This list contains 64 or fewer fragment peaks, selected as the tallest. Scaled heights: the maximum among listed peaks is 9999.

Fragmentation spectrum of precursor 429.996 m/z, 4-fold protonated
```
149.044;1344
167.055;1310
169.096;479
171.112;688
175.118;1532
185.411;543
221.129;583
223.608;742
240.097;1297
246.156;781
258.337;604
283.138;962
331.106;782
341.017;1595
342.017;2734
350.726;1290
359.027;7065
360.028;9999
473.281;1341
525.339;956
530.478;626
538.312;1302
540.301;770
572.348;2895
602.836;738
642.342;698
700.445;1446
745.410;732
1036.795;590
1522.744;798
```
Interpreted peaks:
175.118: y1
246.156: y2
350.726: y6++
473.281: y4
538.312: y9++
572.348: y5
602.836: y10++
642.342: b6
700.445: y6
Sequences that fit:
* VGDKIEVFEKVQVAR 99%
Elemental formula: C77H129N21O23
Theoretical neutral mass: 1715.9570 Da
Intensity explained: 25%
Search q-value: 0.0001

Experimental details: For digestion, trypsin was used. The spectra come from Orbitrap Fusion Lumos, and fragmentation was by HCD.